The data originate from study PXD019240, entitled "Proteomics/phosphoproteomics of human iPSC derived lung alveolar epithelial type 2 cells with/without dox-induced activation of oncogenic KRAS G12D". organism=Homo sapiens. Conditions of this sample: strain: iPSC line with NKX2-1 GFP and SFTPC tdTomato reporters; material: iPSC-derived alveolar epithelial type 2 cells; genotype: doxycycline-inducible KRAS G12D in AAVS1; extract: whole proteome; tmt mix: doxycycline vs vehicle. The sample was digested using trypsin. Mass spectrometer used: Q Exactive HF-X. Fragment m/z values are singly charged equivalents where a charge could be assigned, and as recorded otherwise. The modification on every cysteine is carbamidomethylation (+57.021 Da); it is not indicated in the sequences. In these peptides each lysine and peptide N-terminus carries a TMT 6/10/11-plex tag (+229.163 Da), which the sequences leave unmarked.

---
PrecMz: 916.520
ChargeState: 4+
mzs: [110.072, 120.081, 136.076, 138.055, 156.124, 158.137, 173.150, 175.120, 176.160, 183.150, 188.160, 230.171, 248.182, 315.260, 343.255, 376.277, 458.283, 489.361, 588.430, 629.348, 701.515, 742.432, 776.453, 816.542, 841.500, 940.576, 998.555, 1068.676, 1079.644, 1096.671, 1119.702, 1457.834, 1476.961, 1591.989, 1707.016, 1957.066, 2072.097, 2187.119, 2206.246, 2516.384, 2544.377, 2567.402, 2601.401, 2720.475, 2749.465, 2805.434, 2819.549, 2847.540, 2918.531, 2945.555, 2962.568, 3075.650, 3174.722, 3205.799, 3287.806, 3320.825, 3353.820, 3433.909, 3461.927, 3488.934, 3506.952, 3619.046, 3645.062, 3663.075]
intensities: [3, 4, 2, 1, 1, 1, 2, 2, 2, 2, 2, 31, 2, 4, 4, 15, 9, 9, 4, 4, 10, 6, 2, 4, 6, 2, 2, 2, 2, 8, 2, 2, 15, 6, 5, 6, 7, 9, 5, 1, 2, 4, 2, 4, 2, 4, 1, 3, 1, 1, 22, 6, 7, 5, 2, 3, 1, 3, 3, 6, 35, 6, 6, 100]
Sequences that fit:
1. IDGNLVVRPYTPISSDDDKGFVDLVIK [99%]
Mods: only the fixed ones
Calculated mass: 3662.0539 Da
Bonds covered: 19 of 26
Source protein: NADH-cytochrome b5 reductase 3 (CYB5R3, P00387)
Residues: 85-111
Order taken from the database: G3-N4, P9-T11, P12-I13, S14-D16, F21-V22
Annotation:
3663.075  prec
230.171  whole tag
2962.568  b23
1476.961  y9
376.277  y1
701.515  y4
2187.119  b18
458.283  b2
489.361  y2
1096.671  b8
2072.097  b17
3174.722  b25
1591.989  y10
742.432  b5
1957.066  b16
841.500  b6
3075.650  b24
2206.246  y16
3205.799  y25
1707.016  y11
343.255  b1
629.348  b4
816.542  y5
588.430  y3
120.081  imm. F
315.260  a1
2567.402  y19
3320.825  y26
2847.540  b22
2601.401  b20
2544.377  b19
3287.806  b26
136.076  imm. Y
1457.834  b11
1079.644  b8-17
1068.676  a8
1119.702  y8
940.576  b7
998.555  y14^2
2819.549  a22
2516.384  a19
2945.555  b23-17